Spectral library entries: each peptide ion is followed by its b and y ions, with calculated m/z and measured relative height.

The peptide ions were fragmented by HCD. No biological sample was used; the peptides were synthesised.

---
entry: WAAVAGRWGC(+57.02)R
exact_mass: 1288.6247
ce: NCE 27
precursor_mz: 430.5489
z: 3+
mz: [175.12,258.12,329.16,392.17,396.19,431.71,481.24,516.76,552.28,578.25]
intensity: [4,6,2,1,2,11,25,72,100,3]
ann: ["y1","b2","b3","y3","y6^2","y7^2","y8^2","y9^2","y10^2","y4"]

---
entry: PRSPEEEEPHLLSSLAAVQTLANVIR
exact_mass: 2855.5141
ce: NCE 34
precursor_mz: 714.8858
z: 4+
mz: [175.12,288.20,387.27,501.31,572.35,594.77,651.31,685.44,707.85,751.37,794.88,851.43,886.94,914.54,922.46,954.42]
intensity: [67,24,11,26,95,28,27,58,27,31,40,42,100,65,100,22]
ann: ["y1","y2","y3","y4","y5","b10^2","b11^2","y6","b12^2","b13^2","b14^2","b15^2","b16^2","y8","b17^2","b8"]

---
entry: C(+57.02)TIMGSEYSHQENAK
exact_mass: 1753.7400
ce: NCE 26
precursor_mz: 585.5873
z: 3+
mz: [147.11,262.09,332.19,363.68,375.17,488.73,589.29,596.77,625.28,690.80,726.35,747.34,797.86,813.38,976.45,1249.54]
intensity: [12,29,3,3,18,4,4,10,75,100,4,88,15,12,4,5]
ann: ["y1","b2","y3","y6^2","b3","y8^2","y5","y10^2","y11^2","y12^2","y6","y13^2","y14^2","y7","y8","y11"]

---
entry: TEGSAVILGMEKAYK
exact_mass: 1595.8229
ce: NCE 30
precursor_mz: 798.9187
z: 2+
mz: [147.11,231.10,288.12,310.18,375.15,381.21,446.19,509.31,526.79,545.26,611.85,638.35,655.36,658.34,683.87,748.39,769.39,771.42,826.41,939.50,1052.58,1151.65,1222.69,1287.66,1309.72,1366.74,1450.72]
intensity: [27,46,17,16,14,12,16,17,2,31,6,11,7,15,23,9,13,7,100,89,96,40,16,8,5,23,8]
ann: ["y1","b2","b3","y2","b4","y3","b5","y4","y9^2","b6","y11^2","y5","y12^2","b7","y13^2","y14^2","y6","b8","y7","y8","y9","y10","y11","b13","y12","y13","b14"]

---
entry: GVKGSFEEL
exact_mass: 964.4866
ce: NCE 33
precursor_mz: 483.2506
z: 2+
mz: [132.10,157.10,261.14,285.19,342.21,353.18,390.19,417.70,429.25,576.31,624.29,705.36,809.40,834.40]
intensity: [100,8,6,2,6,1,1,1,12,31,1,34,14,16]
ann: ["y1","b2","y2","b3","b4","b7^2","y3","b8^2","b5","b6","y5","b7","y7","b8"]

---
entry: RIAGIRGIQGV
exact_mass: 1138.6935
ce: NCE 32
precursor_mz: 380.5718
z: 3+
mz: [118.09,175.11,270.19,334.22,341.23,362.73,398.25,419.27,483.30,511.34,511.81,724.46,837.54]
intensity: [62,43,9,34,6,67,13,100,67,15,59,3,4]
ann: ["y1","y2","b2","b6^2","b3","b7^2","b4","b8^2","b9^2","b5","b10^2","b7","b8"]